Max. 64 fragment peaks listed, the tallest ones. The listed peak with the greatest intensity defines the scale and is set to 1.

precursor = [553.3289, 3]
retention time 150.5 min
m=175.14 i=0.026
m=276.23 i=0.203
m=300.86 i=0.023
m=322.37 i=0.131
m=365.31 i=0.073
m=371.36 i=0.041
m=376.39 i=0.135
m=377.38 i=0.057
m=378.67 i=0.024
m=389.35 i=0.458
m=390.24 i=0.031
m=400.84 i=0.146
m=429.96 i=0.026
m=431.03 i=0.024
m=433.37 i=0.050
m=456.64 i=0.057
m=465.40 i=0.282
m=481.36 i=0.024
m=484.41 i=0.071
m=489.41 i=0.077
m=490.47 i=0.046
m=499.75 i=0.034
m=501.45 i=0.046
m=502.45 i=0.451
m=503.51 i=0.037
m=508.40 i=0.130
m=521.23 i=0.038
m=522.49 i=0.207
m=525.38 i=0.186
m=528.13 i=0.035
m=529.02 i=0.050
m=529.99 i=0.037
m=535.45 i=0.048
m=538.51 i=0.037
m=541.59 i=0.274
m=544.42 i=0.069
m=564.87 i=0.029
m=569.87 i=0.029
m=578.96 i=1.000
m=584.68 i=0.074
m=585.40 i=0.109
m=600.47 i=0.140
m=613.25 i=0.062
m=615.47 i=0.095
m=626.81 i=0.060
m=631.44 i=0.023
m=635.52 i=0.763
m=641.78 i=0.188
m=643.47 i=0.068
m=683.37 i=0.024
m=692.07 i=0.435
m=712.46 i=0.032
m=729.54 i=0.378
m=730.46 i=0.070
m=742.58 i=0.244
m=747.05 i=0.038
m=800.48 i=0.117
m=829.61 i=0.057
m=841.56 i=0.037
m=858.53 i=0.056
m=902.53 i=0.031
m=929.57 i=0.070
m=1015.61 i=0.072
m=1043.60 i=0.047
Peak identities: 175.14 y1 +R | 276.23 y2 +T | 389.35 y3 +L | 502.45 y4 +L | 615.47 y5 +L | 858.53 y7 +EN | 429.96 y7^2+ | 501.45 b3 +[+229.1629]-ITG | 600.47 b4 +V | 800.48 b6 +EA | 400.84 b6^2+ | 1043.60 b8 +EN | 522.49 b8^2+ | 578.96 b9^2+ +L | 635.52 b10^2+ +L | 692.07 b11^2+ +L | 742.58 b12^2+ +T | 371.36 y3-H2O | 841.56 y7-NH3 | 465.40 y8^2+ or b7^2+ | 729.54 y6 or b5 | 390.24 y3 iso1 | 503.51 y4 iso1
Sequences that fit:
#1 [+229.1629]-ITGVEAENLLLTR (0.99)
Modifications: a TMT 6/10/11-plex tag on the N-terminus
Intensity explained: 66%
Cleavages seen: 8 of 12
Source protein: Tyrosine-protein phosphatase non-receptor type 11 (PTPN11, Q06124)
Protein positions: 11-23
Protein's organism: Homo sapiens
Neutral mass: 1656.965 Da
Cleavage: one end was not made by the enzyme

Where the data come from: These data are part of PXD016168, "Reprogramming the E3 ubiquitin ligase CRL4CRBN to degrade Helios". Organism(s): Homo sapiens. Experimental condition: run type: fraction series; strain: Jurkat; material: cells; health: T-cell acute lymphoblastic leukemia cell line; time: 4 hours; tmt channels: vehicle (DMSO) x3, ALV1 1 µM, ALV2 1 µM; fraction: 15. The sample was digested using trypsin. Instrument = Orbitrap Fusion Lumos; fragmentation = CID. Fragment m/z values are accurate only to about 0.5.